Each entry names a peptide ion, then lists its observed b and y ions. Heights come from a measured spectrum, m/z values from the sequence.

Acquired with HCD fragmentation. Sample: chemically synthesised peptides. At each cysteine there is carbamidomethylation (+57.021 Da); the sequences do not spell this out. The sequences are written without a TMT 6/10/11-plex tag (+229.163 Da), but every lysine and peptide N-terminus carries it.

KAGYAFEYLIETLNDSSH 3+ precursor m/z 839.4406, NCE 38
156.077 <510> (y1)
243.109 <160> (y2)
294.218 <20> (b1²⁺)
329.736 <20> (b2²⁺)
330.141 <110> (y3)
358.247 <50> (b3²⁺)
439.779 <160> (b4²⁺)
445.168 <60> (y4)
475.297 <280> (b5²⁺)
548.831 <260> (b6²⁺)
559.211 <120> (y5)
587.428 <40> (b1)
613.353 <1000> (b7²⁺)
672.295 <40> (y6)
694.884 <940> (b8²⁺)
751.426 <610> (b9²⁺)
773.342 <80> (y7)
807.968 <140> (b10²⁺)
872.490 <110> (b11²⁺)
878.550 <50> (b4)
902.385 <60> (y8)
923.014 <20> (b12²⁺)
949.587 <70> (b5)
1015.469 <60> (y9)
1096.656 <40> (b6)
1128.553 <20> (y10)
1225.698 <100> (b7)
1291.616 <20> (y11)
1388.761 <60> (b8)
1501.846 <30> (b9)

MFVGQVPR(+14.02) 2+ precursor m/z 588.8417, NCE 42
189.135 <620> (y1)
257.161 <50> (y4²⁺)
286.187 <550> (y2)
361.211 <1000> (b1)
385.256 <70> (y3)
508.279 <910> (b2)
513.314 <30> (y4)
570.336 <250> (y5)
607.348 <540> (b3)
664.369 <590> (b4)
669.404 <160> (y6)
792.428 <830> (b5)
816.473 <230> (y7)
891.496 <130> (b6)

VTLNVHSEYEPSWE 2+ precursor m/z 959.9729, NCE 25
329.239 <40> (b1)
334.140 <140> (y2)
421.172 <30> (y3)
430.286 <10> (b2)
490.790 <30> (b7²⁺)
518.225 <1000> (y4)
543.370 <20> (b3)
555.311 <90> (b8²⁺)
636.843 <140> (b9²⁺)
647.267 <90> (y5)
657.413 <30> (b4)
701.364 <720> (b10²⁺)
749.891 <170> (b11²⁺)
756.482 <110> (b5)
793.407 <270> (b12²⁺)
810.330 <20> (y6)
886.446 <170> (b13²⁺)
893.541 <130> (b6)
980.573 <50> (b7)
1026.405 <30> (y8)
1109.615 <80> (b8)
1163.464 <20> (y9)
1272.679 <80> (b9)
1401.721 <360> (b10)

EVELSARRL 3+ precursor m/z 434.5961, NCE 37
132.102 <120> (y1)
258.174 <40> (y4²⁺)
288.203 <60> (y2)
301.690 <400> (y5²⁺)
358.232 <390> (y6²⁺)
359.213 <530> (b1)
422.754 <30> (y7²⁺)
458.281 <700> (b2)
507.793 <80> (b7²⁺)
515.341 <20> (y4)
587.324 <1000> (b3)
602.373 <40> (y5)
700.408 <90> (b4)
787.440 <30> (b5)
844.500 <10> (y7)

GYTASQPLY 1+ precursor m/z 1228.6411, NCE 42
182.081 <30> (y1)
287.192 <720> (b1)
295.165 <40> (y2)
392.218 <10> (y3)
450.255 <880> (b2)
551.303 <1000> (b3)
622.340 <630> (b4)
709.372 <260> (b5)
837.430 <60> (b6)

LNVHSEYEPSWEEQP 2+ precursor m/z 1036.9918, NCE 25
116.071 <10> (y1)
244.129 <20> (y2)
373.172 <20> (y3)
556.366 <20> (b3)
601.306 <20> (b8²⁺)
649.833 <40> (b9²⁺)
693.424 <40> (b4)
780.457 <30> (b5)
786.388 <50> (b11²⁺)
850.910 <180> (b12²⁺)
872.378 <90> (y7)
909.499 <40> (b6)
915.431 <390> (b13²⁺)
979.460 <1000> (b14²⁺)
1001.421 <20> (y8)
1072.562 <60> (b7)
1201.605 <360> (b8)
1385.690 <40> (b10)
1571.769 <20> (b11)
1700.812 <20> (b12)

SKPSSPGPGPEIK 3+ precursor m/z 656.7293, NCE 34
317.202 <70> (b1)
337.734 <290> (b2²⁺)
358.231 <270> (y4²⁺)
376.276 <520> (y1)
386.260 <30> (b3²⁺)
386.742 <60> (y5²⁺)
429.776 <200> (b4²⁺)
435.268 <620> (y6²⁺)
463.779 <130> (y7²⁺)
473.292 <860> (b5²⁺)
489.360 <340> (y2)
512.305 <700> (y8²⁺)
521.818 <70> (b6²⁺)
550.329 <1000> (b7²⁺)
555.821 <40> (y9²⁺)
598.856 <70> (b8²⁺)
618.402 <110> (y3)
627.366 <610> (b9²⁺)
647.864 <110> (y11²⁺)
674.460 <210> (b2)
675.893 <40> (b10²⁺)
715.455 <480> (y4)
740.414 <290> (b11²⁺)
772.477 <290> (y5)
796.956 <100> (b12²⁺)
826.493 <60> (y12²⁺)
858.545 <60> (b4)
869.529 <370> (y6)
926.551 <250> (y7)
945.577 <340> (b5)
1023.604 <280> (y8)
1099.651 <220> (b7)
1110.636 <30> (y9)
1253.725 <30> (b9)
1294.720 <110> (y11)

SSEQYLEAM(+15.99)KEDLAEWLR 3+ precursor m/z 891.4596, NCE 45
175.119 <780> (y1)
288.203 <110> (y2)
317.202 <300> (b1)
404.234 <210> (b2)
474.282 <400> (y3)
533.277 <610> (b3)
603.325 <90> (y4)
661.335 <1000> (b4)
674.362 <120> (y5)
694.890 <30> (y9²⁺)
787.446 <860> (y6)
824.399 <710> (b5)
868.448 <20> (y12²⁺)
902.473 <180> (y7)
937.483 <280> (b6)
1031.516 <110> (y8)
1066.525 <300> (b7)
1070.551 <40> (y15²⁺)
1137.562 <130> (b8)

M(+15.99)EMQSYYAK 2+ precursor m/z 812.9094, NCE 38
376.276 <1000> (y1)
377.206 <140> (b1)
447.313 <770> (y2)
506.248 <180> (b2)
610.376 <670> (y3)
637.289 <110> (b3)
765.347 <100> (b4)
773.440 <520> (y4)
852.379 <70> (b5)
860.472 <560> (y5)
988.530 <240> (y6)
1015.443 <40> (b6)
1119.571 <280> (y7)
1178.506 <30> (b7)
1248.613 <200> (y8)

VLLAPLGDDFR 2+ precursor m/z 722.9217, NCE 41
175.119 <210> (y1)
322.187 <1000> (y2)
329.239 <420> (b1)
437.214 <150> (y3)
442.323 <430> (b2)
552.241 <10> (y4)
555.407 <370> (b3)
609.263 <20> (y5)
626.444 <290> (b4)
722.347 <10> (y6)
819.400 <110> (y7)
836.581 <10> (b6)
890.437 <80> (y8)
1003.521 <70> (y9)
1116.605 <100> (y10)
1123.656 <20> (b9)